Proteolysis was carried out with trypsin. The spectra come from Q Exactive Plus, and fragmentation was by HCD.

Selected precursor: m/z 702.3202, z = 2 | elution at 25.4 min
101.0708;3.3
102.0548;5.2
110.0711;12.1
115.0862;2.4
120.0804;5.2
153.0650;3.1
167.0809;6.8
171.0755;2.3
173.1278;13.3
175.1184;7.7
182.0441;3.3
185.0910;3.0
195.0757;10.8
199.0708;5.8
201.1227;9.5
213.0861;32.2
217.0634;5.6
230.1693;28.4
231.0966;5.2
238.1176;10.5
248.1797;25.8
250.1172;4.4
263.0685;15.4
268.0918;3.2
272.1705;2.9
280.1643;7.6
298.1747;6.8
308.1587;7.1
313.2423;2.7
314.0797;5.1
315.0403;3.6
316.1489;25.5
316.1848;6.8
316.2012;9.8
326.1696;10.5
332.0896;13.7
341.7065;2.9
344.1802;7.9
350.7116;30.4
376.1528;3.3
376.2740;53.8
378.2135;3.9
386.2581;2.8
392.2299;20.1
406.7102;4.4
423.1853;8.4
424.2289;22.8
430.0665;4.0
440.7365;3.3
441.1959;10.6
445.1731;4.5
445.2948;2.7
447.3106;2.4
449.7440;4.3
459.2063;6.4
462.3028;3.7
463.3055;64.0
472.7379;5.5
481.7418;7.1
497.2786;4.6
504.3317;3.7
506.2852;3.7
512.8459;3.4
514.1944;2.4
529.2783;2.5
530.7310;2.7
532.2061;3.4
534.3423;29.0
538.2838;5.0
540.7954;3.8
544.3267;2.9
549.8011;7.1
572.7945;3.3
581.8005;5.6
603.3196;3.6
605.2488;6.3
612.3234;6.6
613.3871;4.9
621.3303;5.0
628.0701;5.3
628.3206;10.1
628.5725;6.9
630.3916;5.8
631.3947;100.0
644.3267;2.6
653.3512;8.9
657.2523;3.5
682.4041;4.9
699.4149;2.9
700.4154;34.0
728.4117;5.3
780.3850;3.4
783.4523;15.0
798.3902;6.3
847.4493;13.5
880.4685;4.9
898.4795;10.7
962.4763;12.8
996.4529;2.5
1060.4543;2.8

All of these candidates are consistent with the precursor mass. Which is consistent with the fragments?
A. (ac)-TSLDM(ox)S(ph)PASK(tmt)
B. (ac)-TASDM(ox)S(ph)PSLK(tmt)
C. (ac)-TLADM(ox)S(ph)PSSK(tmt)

(ac)-TSLDM(ox)S(ph)PASK(tmt), labeled A. Per candidate, the matched b and y ions number 10 for A, 1 for B and 2 for C.

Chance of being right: 99%
Marked peaks: 173.1278 (internal SL-CO); 201.1227 (internal SL); 213.0861 (b2-H2O); 230.1693 (intact tag); 231.0966 (b2); 263.0685 (internal DM(ox)); 315.0403 (internal M(ox)S(ph)); 316.1489 (internal SLD); 316.1848 (a3); 326.1696 (b3-H2O); 344.1802 (b3); 350.7116 (y5-H3PO4^2); 376.1528 (internal LDM(ox)); 376.2740 (y1); 424.2289 (y6-H3PO4^2); 430.0665 (internal DM(ox)S(ph)); 441.1959 (b4-H2O); 445.2948 (y2-H2O); 459.2063 (b4); 463.3055 (y2); 481.7418 (y7-H3PO4^2); 530.7310 (y7^2); 534.3423 (y3); 538.2838 (y8-H3PO4^2); 581.8005 (y9-H3PO4^2); 613.3871 (y4-H2O); 631.3947 (y4); 700.4154 (y5-H3PO4); 780.3850 (y5-H2O); 798.3902 (y5); 847.4493 (y6-H3PO4); 962.4763 (y7-H3PO4); 996.4529 (y7-CH4SO); 1060.4543 (y7)